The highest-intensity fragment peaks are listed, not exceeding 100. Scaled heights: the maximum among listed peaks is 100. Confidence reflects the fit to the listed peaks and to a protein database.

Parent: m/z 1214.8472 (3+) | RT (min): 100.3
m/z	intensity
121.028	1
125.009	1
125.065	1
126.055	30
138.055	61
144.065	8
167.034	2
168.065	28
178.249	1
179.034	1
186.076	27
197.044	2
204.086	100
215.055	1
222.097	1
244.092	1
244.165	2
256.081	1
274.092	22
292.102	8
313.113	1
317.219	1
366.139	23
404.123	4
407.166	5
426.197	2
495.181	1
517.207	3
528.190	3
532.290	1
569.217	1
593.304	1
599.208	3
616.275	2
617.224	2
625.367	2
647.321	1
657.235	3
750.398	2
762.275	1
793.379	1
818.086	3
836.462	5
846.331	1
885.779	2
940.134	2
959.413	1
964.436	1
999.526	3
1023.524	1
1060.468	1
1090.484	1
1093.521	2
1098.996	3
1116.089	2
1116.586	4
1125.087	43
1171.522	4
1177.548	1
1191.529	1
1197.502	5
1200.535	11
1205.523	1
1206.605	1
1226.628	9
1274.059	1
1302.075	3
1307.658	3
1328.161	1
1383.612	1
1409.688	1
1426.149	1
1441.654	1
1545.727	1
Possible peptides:
  DQC[+57.0215]IVDDITYNVNDTFHK plus an N-glycan near 1445 Da; its composition is open, taking the precursor as the M+1 isotope peak (90%)
Observed mass: 3641.520 Da
Annotated peaks:
mz,ion
204.09,ox HexNAc
138.06,ox HexNAc fragment
168.07,ox HexNAc-2H2O
186.08,ox HexNAc-H2O
366.14,ox HexHexNAc
1200.54,Y1++
144.07,ox HexNAc fragment
404.12,b3
1302.08,Y2++
528.19,ox Hex2HexNAc
1099.00,Y0++
517.21,b4
616.28,b5
532.29,y4
959.41,b8
1205.52,b10-H2O
846.33,b7
244.09,b2
647.32,y5
1060.47,b9

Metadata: Organism: Homo sapiens. Spatial proteomics of human lumbar intervertebral discs from a young and an aged cadaver, sampling 11 locations (outer and inner annulus fibrosus, nucleus pulposus and transition zone) across three disc levels to build a reference proteome and describe age-related changes. Conditions of this sample: material: intervertebral disc; extract: 4M guanidine hydrochloride extract, tryptic peptides; fraction: high pH reversed-phase fraction 2. Enzyme used for proteolysis: trypsin. For these measurements the instrument was Orbitrap Fusion Lumos and fragmentation was done by HCD.